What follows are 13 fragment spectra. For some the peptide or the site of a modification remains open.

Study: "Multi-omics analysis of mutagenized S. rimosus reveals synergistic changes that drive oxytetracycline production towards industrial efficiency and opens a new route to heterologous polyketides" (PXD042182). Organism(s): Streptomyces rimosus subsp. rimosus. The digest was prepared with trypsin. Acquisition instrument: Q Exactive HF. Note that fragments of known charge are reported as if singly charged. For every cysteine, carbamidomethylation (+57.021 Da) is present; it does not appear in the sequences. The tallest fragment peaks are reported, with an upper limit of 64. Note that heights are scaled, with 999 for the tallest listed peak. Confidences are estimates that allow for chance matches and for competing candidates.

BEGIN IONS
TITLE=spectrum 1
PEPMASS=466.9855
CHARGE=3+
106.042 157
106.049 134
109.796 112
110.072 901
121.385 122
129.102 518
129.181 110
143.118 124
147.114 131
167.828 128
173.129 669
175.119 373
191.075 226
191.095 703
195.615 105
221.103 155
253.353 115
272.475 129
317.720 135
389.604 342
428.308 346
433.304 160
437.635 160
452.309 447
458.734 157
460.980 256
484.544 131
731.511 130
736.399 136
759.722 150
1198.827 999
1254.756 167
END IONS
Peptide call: unknown

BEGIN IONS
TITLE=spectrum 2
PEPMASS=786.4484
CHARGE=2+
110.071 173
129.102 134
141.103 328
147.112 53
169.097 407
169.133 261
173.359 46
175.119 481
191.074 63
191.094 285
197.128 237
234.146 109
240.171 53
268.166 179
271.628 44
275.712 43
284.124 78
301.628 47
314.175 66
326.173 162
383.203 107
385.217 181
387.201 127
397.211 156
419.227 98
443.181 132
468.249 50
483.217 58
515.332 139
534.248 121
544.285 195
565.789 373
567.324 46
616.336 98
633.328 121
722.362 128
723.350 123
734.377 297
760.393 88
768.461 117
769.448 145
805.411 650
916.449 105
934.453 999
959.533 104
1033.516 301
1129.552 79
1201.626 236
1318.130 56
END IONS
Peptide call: no reliable match

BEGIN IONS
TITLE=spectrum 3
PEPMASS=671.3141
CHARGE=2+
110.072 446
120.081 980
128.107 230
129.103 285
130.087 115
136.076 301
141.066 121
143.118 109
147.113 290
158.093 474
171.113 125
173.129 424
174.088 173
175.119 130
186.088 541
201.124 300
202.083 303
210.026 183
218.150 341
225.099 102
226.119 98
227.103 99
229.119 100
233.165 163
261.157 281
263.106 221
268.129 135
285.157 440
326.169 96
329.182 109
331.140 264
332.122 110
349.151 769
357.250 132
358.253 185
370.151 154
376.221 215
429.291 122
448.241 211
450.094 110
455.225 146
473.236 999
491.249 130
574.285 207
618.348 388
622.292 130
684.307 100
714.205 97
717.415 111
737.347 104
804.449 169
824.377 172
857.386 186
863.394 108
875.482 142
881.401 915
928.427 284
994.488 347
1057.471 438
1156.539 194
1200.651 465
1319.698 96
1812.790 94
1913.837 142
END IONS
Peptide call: not identified

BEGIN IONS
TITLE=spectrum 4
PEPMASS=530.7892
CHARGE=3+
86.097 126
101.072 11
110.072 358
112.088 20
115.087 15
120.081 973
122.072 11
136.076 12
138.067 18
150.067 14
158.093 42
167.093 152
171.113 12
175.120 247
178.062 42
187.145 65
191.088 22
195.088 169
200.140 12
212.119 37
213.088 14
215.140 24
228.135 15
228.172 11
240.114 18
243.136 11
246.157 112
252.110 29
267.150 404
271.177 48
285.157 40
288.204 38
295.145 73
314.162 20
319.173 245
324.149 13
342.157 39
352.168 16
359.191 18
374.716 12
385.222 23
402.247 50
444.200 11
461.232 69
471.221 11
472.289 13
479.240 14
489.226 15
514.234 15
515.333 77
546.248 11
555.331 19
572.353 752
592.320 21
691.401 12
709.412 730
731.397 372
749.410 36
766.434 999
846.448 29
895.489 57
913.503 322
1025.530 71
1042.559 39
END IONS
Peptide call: unidentified

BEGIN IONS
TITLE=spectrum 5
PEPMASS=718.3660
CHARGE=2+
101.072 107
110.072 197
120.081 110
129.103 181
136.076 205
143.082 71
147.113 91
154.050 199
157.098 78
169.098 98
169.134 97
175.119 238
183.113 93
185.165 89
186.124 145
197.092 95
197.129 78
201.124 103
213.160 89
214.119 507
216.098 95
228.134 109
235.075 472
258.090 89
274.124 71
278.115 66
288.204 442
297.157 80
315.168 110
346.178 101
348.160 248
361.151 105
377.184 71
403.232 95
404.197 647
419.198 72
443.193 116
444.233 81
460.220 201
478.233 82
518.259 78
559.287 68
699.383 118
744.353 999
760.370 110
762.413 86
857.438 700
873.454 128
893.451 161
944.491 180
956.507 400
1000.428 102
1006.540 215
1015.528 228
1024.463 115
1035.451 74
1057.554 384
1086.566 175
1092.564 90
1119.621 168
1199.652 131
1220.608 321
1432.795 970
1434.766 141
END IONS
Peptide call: QM[+15.9949]ALRGRDLM[+15.9949]GR
P(correct): 0.35
Annotation: b9 (1057.554), y1 (175.119), b4 (460.220), b8 (944.491), b4-NH3 (443.193), a1 (101.072), b2-H2O (258.090)

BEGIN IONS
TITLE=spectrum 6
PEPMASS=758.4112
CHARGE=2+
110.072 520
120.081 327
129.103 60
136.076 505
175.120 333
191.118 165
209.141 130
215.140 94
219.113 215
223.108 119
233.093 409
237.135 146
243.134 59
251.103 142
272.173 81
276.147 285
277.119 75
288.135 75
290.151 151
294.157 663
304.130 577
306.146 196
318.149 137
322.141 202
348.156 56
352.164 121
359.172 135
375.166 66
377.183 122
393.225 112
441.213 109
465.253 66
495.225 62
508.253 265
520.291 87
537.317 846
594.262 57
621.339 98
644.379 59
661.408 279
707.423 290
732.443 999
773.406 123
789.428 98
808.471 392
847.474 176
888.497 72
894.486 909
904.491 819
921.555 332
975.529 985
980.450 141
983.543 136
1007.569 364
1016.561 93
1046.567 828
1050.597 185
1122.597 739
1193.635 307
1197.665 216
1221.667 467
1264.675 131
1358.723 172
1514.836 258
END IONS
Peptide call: unassigned

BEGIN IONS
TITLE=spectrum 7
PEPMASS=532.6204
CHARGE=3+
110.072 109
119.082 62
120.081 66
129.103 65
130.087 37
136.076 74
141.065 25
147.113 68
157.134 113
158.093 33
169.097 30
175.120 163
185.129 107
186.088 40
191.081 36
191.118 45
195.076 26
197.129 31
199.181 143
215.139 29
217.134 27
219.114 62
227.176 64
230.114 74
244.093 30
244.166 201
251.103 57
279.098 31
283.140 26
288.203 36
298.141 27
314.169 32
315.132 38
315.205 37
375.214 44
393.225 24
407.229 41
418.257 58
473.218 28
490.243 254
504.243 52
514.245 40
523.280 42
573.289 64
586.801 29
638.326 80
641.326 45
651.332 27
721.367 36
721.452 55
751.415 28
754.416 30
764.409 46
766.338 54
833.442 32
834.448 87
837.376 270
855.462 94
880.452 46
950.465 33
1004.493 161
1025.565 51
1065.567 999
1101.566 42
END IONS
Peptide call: no confident match

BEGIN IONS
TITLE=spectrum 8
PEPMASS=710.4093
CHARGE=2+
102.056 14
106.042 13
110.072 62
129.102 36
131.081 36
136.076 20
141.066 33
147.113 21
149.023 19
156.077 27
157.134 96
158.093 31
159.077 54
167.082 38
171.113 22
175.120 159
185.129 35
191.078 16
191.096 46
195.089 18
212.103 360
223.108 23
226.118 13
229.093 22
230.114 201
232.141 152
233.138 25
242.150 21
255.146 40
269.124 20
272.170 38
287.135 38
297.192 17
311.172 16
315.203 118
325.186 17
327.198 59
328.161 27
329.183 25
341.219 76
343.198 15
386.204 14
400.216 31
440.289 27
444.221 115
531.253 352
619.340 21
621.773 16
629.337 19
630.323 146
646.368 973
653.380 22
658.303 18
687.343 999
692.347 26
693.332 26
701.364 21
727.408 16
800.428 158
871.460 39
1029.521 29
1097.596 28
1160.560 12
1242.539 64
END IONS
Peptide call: no reliable match

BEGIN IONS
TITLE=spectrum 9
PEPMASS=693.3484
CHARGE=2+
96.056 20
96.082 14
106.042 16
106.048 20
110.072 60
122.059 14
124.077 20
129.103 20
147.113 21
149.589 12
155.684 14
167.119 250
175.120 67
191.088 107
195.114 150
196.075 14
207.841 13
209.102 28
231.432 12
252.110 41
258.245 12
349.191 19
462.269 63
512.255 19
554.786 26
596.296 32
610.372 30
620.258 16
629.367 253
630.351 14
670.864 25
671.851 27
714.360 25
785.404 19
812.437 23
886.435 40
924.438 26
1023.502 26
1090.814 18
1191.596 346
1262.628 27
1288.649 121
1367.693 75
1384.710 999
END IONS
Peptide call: no reliable match

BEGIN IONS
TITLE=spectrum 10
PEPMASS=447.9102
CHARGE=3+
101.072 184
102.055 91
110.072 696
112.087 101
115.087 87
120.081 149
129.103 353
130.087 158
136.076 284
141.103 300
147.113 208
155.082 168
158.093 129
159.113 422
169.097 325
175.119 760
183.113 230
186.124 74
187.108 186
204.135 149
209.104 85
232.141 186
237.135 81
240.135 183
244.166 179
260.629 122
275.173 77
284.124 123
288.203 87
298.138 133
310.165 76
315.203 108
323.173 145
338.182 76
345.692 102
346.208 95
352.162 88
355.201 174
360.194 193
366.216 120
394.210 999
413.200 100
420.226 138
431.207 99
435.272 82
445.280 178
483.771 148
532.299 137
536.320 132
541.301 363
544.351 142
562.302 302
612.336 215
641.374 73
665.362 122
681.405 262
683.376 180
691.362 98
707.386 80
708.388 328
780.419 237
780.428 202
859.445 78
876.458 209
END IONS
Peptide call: none found

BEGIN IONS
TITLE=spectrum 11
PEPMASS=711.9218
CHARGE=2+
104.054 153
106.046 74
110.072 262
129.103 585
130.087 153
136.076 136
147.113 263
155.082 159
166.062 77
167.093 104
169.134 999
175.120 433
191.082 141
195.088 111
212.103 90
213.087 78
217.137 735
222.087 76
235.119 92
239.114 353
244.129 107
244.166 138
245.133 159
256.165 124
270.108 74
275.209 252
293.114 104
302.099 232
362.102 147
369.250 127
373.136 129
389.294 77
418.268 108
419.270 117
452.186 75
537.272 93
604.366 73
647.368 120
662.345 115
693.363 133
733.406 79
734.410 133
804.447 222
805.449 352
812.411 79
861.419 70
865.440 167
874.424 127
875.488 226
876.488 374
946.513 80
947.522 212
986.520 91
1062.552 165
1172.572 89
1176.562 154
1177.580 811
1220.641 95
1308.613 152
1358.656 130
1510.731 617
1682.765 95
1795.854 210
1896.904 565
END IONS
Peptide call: none found

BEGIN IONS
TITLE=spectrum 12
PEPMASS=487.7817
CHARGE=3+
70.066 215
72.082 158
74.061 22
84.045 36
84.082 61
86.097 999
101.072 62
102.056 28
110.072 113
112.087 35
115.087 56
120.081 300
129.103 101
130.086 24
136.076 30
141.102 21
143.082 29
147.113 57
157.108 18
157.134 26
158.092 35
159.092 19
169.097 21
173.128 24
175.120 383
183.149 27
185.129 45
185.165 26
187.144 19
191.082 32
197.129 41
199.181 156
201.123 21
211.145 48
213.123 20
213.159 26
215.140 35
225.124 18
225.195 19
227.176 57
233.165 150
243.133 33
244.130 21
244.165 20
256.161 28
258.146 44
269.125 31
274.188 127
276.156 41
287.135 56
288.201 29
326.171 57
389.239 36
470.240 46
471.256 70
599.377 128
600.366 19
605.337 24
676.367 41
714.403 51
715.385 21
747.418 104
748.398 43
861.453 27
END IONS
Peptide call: unknown

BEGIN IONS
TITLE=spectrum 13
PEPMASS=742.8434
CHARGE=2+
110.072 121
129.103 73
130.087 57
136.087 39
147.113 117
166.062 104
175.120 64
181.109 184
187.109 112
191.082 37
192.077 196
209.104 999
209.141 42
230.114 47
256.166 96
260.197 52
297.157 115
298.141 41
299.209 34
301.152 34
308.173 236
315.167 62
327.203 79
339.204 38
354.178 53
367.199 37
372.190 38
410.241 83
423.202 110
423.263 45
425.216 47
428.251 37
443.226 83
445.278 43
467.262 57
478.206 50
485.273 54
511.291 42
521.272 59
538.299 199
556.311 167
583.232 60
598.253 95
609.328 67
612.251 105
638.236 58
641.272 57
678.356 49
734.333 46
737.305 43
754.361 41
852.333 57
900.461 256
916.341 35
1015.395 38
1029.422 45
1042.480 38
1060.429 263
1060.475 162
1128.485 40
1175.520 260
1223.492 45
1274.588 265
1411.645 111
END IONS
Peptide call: unidentified